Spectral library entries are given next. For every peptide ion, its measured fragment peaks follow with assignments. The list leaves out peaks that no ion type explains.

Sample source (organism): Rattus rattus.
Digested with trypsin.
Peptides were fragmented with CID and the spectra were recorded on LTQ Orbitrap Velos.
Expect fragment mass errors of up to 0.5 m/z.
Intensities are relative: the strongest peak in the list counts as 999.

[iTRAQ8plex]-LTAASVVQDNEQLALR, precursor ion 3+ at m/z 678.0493
288.30 → 218 (y2)
359.34 → 330 (y3)
360.43 → 67 (y3 M+1)
418.38 → 121 (b1)
472.39 → 213 (y4)
519.36 → 87 (b2)
534.97 → 76 (y9-H2O²⁺)
543.95 → 180 (y9²⁺)
590.44 → 110 (b3)
593.56 → 217 (y10²⁺)
600.44 → 205 (y5)
601.48 → 60 (y5 M+1)
717.20 → 309 (b11²⁺)
729.53 → 111 (y6)
730.52 → 412 (b5-H2O)
731.56 → 119 (b5-H2O M+1)
748.55 → 168 (b5)
749.52 → 61 (b5 M+1)
781.23 → 170 (b12²⁺)
837.78 → 999 (b13²⁺)
843.56 → 163 (y7)
844.61 → 109 (y7 M+1)
847.61 → 635 (b6)
848.61 → 228 (b6 M+1)
873.29 → 962 (b14²⁺)
929.86 → 608 (b15²⁺)
941.57 → 110 (y8-NH3)
946.66 → 324 (b7)
947.67 → 114 (b7 M+1)
958.56 → 377 (y8)
959.64 → 177 (y8 M+1)
1069.61 → 117 (y9-NH3)
1070.65 → 57 (y9-NH3 M+1)
1074.78 → 68 (b8)
1086.63 → 272 (y9)
1087.67 → 162 (y9 M+1)
1185.73 → 98 (y10)
Conf.: very high

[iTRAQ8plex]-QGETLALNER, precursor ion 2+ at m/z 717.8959
304.25 → 60 (y2)
401.27 → 64 (y3-NH3)
405.37 → 62 (a1)
418.29 → 134 (y3)
433.36 → 650 (b1)
434.43 → 86 (b1 M+1)
490.29 → 116 (b2)
531.28 → 177 (y4)
591.36 → 78 (a3)
602.38 → 413 (y5)
603.34 → 104 (y5 M+1)
619.43 → 226 (b3)
620.46 → 59 (b3 M+1)
720.51 → 69 (b4)
816.56 → 465 (y7)
817.51 → 147 (y7 M+1)
833.57 → 179 (b5)
834.49 → 59 (b5 M+1)
904.56 → 284 (b6)
945.63 → 153 (y8)
946.61 → 80 (y8 M+1)
1002.57 → 999 (y9)
1003.58 → 469 (y9 M+1)
1017.71 → 136 (b7)
Conf.: very high

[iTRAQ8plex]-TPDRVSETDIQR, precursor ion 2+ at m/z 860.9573
406.32 → 123 (b1)
416.31 → 999 (y3)
417.39 → 148 (y3 M+1)
552.49 → 125 (y9²⁺)
600.42 → 77 (b3-H2O)
618.43 → 289 (b3)
632.37 → 340 (y5)
633.46 → 78 (y5 M+1)
653.43 → 175 (b9²⁺)
761.29 → 97 (y6)
774.40 → 198 (b4)
947.53 → 190 (y8)
1061.61 → 77 (a7)
1072.66 → 171 (b7-NH3)
1089.61 → 323 (b7)
1090.59 → 81 (b7 M+1)
1103.59 → 231 (y9)
1104.63 → 115 (y9 M+1)
1173.57 → 135 (b8-NH3)
1287.59 → 229 (b9-H2O)
1288.60 → 167 (b9-H2O M+1)
1298.67 → 145 (y11-NH3)
1299.62 → 79 (y11-NH3 M+1)
1305.66 → 966 (b9)
1306.63 → 435 (b9 M+1)
1546.76 → 190 (b11)
1547.73 → 100 (b11 M+1)
Conf.: very high

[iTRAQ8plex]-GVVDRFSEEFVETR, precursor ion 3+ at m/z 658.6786
259.22 → 63 (y2-NH3)
276.28 → 675 (y2)
362.35 → 124 (b1)
416.49 → 77 (b5²⁺)
433.43 → 82 (a2)
461.40 → 161 (b2)
504.40 → 78 (y4)
560.45 → 104 (b3)
597.81 → 131 (b8²⁺)
662.59 → 288 (b9²⁺)
675.52 → 243 (b4)
676.47 → 70 (b4 M+1)
735.98 → 401 (b10²⁺)
776.63 → 78 (b11-H2O²⁺)
780.53 → 248 (y6)
781.56 → 90 (y6 M+1)
785.70 → 322 (b11²⁺)
814.62 → 70 (b5-NH3)
850.29 → 999 (b12²⁺)
909.60 → 95 (y7)
996.57 → 128 (y8)
1143.63 → 104 (y9)
1144.61 → 63 (y9 M+1)
Conf.: very high

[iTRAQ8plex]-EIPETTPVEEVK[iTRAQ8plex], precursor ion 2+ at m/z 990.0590
433.35 → 51 (y1-H2O)
434.31 → 602 (b1)
435.32 → 67 (b1 M+1)
451.37 → 126 (y1)
519.37 → 129 (a2)
547.35 → 607 (b2)
548.34 → 86 (b2 M+1)
550.37 → 82 (y2)
679.50 → 53 (y3)
773.59 → 85 (b4 or y11²⁺)
808.58 → 45 (y4)
856.58 → 38 (b5-H2O)
874.63 → 56 (b5)
957.64 → 160 (b6-H2O)
958.58 → 72 (b6-H2O M+1)
1004.67 → 199 (y6)
1005.72 → 71 (y6 M+1)
1105.73 → 70 (y7)
1106.71 → 32 (y7 M+1)
1171.68 → 74 (b8)
1172.66 → 29 (b8 M+1)
1206.73 → 80 (y8)
1207.76 → 47 (y8 M+1)
1300.75 → 56 (b9)
1301.72 → 37 (b9 M+1)
1414.78 → 47 (y10-H2O)
1429.76 → 90 (b10)
1430.75 → 59 (b10 M+1)
1432.81 → 999 (y10)
1433.78 → 558 (y10 M+1)
1528.82 → 111 (b11)
1529.82 → 75 (b11 M+1)
1545.85 → 149 (y11)
1546.86 → 141 (y11 M+1)
Conf.: very high